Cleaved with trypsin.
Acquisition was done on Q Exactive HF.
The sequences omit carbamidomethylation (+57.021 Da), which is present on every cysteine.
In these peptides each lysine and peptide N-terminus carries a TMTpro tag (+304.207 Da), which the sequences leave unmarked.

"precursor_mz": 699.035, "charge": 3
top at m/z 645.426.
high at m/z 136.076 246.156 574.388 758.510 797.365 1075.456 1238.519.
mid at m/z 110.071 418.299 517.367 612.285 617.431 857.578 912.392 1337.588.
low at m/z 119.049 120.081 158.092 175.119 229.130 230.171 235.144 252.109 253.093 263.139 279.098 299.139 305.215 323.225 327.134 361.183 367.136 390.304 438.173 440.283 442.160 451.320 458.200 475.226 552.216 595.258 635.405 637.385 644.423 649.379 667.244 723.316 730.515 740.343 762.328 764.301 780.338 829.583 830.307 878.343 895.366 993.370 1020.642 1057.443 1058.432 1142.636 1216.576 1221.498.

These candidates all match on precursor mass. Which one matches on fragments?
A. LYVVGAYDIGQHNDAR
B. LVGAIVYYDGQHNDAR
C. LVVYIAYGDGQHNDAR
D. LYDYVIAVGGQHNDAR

Option: B; peptide: LVGAIVYYDGQHNDAR. The number of matched b and y ions is 8 for A, 18 for B, 10 for C and 9 for D.

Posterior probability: 0.99
Ion assignments: 110.071 immonium H | 136.076 immonium Y | 158.092 y1-NH3 | 175.119 y1 | 229.130 y2-NH3 | 235.144 int. VY-CO | 246.156 y2 | 252.109 int. HN | 263.139 int. VY | 279.098 int. YD | 299.139 int. YY-CO | 305.215 cleaved tag | 327.134 int. YY | 361.183 y3 | 367.136 int. HND | 390.304 a1 | 418.299 b1 | 438.173 int. DGQH | 442.160 int. YYD | 458.200 y4-NH3 | 475.226 y4 | 517.367 b2 | 574.388 b3 | 595.258 y5-NH3 | 612.285 y5 | 617.431 a4 | 645.426 b4 | 723.316 y6-NH3 | 730.515 a5 | 740.343 y6 | 758.510 b5 | 780.338 y7-NH3 | 797.365 y7 | 829.583 a6 | 857.578 b6 | 895.366 y8-NH3 | 912.392 y8 | 1020.642 b7 | 1057.443 y9-H2O | 1058.432 y9-NH3 | 1075.456 y9 | 1221.498 y10-NH3 | 1238.519 y10 | 1337.588 y11